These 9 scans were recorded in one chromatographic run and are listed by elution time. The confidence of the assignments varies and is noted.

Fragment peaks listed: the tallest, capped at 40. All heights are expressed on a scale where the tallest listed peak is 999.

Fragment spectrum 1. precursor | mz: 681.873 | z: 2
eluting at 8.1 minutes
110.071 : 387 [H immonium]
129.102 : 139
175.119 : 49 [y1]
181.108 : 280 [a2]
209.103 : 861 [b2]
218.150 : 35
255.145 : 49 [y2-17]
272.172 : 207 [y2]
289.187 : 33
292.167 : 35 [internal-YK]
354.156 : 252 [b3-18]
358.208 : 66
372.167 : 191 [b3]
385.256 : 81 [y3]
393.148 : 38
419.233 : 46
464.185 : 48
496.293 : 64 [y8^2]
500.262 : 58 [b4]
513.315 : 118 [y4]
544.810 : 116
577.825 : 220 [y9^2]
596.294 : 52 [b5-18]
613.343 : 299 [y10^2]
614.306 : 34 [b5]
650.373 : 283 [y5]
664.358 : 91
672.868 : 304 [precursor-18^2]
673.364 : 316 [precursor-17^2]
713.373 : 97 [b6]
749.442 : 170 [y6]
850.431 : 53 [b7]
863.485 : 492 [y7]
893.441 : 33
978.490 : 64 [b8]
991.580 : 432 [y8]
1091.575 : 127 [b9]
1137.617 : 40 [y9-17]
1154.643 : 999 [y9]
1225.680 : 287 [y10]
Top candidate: HAYKNVHQIPR
Probability: 99%
Close rivals: -
Mods: none
Elemental formula: C61H95N21O15
Monoisotopic mass: 1361.7317 Da
Organism: Akkermansia muciniphila
Observed mass: 1361.731 Da
Residues the ladder does not order: none

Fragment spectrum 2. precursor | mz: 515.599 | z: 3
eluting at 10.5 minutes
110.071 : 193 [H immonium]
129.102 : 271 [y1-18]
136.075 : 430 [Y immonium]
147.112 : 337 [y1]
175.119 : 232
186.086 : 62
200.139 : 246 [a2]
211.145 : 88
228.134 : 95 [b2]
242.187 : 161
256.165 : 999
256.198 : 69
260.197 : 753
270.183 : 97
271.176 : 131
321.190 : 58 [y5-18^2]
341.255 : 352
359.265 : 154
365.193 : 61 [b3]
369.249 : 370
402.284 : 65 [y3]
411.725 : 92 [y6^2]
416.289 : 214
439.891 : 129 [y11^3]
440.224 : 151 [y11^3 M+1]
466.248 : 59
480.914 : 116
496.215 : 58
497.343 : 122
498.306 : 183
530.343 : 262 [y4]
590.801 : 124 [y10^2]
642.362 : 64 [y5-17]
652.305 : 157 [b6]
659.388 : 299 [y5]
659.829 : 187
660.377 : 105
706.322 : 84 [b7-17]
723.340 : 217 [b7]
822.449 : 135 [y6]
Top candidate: NLHSEAAYEQVRK
Probability: 99%
Close rivals: -
Mods: none
Elemental formula: C66H105N21O22
Monoisotopic mass: 1543.7743 Da
Organism: Akkermansia muciniphila
Observed mass: 1543.775 Da
Residues the ladder does not order: N1-L2, S4-A6, V11-R12

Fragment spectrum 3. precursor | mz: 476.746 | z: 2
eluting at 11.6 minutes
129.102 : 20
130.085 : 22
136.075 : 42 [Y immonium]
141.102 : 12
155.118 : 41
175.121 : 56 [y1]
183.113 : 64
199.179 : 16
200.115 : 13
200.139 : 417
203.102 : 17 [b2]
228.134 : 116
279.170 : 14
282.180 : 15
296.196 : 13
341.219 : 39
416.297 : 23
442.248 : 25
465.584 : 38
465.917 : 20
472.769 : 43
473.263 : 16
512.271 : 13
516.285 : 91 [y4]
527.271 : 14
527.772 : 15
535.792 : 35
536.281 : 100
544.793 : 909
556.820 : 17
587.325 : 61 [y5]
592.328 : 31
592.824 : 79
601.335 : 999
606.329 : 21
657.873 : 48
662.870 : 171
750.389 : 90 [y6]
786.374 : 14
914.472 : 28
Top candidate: TTYANINR
Probability: 90%
Close rivals: -
Mods: none
Elemental formula: C40H65N13O14
Monoisotopic mass: 951.4774 Da
Organism: Akkermansia muciniphila
Observed mass: 951.477 Da
Residues the ladder does not order: N5-N7

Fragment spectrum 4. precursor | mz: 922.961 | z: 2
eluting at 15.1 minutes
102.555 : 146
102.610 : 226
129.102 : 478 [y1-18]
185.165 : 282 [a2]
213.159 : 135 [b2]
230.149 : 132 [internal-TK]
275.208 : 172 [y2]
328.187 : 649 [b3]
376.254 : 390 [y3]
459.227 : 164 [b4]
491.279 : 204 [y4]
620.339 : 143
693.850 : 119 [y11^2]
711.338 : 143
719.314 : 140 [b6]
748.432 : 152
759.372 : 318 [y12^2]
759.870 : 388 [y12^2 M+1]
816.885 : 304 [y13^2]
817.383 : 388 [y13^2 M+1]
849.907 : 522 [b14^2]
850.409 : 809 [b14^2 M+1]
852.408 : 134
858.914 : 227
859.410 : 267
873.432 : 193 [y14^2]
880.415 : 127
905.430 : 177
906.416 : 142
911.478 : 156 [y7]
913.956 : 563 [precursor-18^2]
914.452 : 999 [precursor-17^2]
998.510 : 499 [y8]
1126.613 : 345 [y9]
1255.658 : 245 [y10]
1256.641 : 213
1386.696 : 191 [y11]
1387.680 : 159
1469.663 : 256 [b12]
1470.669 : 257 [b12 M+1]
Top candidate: VLDMMEKSYKEDTKK
Probability: 99%
Close rivals: -
Mods: none
Elemental formula: C79H133N19O27S2
Monoisotopic mass: 1843.9060 Da
Organism: Akkermansia muciniphila
Observed mass: 1843.907 Da
Residues the ladder does not order: Y9-E11

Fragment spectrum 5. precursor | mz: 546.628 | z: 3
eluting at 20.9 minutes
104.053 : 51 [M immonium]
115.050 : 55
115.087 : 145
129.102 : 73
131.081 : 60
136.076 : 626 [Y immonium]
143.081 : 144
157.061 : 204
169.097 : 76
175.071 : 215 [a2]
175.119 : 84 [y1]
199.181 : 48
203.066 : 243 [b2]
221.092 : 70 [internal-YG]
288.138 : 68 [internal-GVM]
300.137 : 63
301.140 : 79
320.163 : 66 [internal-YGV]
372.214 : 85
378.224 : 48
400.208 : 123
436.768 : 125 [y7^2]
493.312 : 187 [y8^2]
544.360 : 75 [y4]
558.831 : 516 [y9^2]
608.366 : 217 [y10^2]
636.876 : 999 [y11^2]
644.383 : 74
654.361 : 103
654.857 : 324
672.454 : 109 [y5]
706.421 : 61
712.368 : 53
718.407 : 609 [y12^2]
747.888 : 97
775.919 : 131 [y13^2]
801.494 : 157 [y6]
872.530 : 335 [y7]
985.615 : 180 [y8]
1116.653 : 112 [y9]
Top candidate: SDYGVMLAEKQKLR
Probability: 99%
Close rivals: -
Mods: none
Elemental formula: C71H120N20O22S
Monoisotopic mass: 1636.8607 Da
Organism: Akkermansia muciniphila
Observed mass: 1636.862 Da
Residues the ladder does not order: Q11-L13

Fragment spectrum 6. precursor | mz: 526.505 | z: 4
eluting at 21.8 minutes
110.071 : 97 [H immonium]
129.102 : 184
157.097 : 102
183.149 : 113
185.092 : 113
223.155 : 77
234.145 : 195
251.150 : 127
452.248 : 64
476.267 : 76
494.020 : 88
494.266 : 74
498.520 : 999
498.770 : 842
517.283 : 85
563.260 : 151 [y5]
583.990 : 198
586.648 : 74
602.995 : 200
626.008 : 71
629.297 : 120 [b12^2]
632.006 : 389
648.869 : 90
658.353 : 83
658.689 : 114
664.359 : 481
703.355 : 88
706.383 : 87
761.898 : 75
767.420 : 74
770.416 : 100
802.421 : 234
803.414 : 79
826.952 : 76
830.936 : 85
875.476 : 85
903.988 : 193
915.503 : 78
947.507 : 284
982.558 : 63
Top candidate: DLSHAPLHGAEEPSVGEVCR
Probability: 60%
Close rivals: -
Observed mass: 2101.991 Da

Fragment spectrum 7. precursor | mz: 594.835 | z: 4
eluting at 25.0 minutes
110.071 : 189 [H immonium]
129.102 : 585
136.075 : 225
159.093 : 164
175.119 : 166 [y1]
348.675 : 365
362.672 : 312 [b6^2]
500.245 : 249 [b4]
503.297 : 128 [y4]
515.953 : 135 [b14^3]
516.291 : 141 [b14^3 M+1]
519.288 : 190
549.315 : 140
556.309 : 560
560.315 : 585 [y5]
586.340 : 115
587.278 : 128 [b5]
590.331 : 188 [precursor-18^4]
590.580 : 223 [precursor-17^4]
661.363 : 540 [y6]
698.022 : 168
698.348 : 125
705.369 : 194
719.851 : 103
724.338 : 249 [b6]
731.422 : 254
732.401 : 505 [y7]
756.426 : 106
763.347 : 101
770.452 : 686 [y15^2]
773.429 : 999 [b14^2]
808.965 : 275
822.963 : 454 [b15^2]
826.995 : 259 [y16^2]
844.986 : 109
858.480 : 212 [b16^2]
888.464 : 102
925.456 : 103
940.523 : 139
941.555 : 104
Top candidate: VREDSHITIRIPAGVATGSQLR
Probability: 90%
Close rivals: -
Mods: none
Elemental formula: C101H174N34O32
Monoisotopic mass: 2375.3033 Da
Organism: Akkermansia muciniphila
Observed mass: 2375.311 Da
Residues the ladder does not order: V1-D4, T8-G14, S19-L21

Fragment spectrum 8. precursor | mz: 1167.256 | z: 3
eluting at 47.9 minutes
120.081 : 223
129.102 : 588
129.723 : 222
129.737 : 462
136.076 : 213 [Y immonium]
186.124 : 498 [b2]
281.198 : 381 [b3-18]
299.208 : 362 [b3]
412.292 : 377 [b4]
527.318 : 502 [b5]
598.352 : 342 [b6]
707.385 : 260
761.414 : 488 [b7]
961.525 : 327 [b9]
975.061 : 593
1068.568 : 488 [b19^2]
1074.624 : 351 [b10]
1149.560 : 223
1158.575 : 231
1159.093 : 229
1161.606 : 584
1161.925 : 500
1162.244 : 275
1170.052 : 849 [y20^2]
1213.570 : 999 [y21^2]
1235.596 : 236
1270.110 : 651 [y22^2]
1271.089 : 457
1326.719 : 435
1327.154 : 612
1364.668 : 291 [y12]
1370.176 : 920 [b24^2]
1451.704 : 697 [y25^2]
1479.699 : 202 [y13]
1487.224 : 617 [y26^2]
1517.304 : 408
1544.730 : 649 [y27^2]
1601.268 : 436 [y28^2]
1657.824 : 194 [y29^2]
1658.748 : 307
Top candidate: GKLLDAYSLLSPYSQRLDDMEETLQNAATTR
Probability: 90%
Close rivals: -
Mods: none
Elemental formula: C150H243N41O53S
Monoisotopic mass: 3498.7301 Da
Organism: Akkermansia muciniphila
Observed mass: 3498.746 Da
Residues the ladder does not order: G1-K2, S8-L9, P12-D18, M20-L24, Q25-R31

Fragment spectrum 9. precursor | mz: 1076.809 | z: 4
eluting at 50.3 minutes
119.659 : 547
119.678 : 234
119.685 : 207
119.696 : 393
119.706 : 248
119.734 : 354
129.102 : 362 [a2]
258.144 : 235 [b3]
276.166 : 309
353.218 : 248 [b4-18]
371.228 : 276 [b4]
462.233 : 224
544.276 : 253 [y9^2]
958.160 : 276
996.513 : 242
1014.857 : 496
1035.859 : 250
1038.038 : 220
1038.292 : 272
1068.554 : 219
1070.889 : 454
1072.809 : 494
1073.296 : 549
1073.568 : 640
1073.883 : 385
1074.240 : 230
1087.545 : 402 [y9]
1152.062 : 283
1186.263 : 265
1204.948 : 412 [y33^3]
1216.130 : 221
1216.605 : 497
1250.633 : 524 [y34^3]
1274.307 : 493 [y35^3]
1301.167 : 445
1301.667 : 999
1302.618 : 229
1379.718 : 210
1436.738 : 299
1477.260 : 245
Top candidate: GVTIIAHGSSTPVAIRNALRVSMEMVQQGVNPLIEEEMAR
Probability: 60%
Close rivals: -
Observed mass: 4303.207 Da

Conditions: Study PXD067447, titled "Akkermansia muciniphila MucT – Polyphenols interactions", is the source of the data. Organism of origin: Akkermansia muciniphila ATCC BAA-835. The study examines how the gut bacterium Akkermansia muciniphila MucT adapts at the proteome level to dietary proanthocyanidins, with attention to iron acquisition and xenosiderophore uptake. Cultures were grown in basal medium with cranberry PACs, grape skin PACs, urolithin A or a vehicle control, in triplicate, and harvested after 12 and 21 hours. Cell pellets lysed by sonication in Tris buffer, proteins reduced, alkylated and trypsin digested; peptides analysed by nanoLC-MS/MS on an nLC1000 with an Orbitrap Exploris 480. Sample conditions: strain: MucT (ATCC BAA-835); material: cells; medium: basal medium; treatment: vehicle control; time: 21 h. For digestion, trypsin was used. Spectra from Orbitrap Exploris 480, fragmentation method HCD.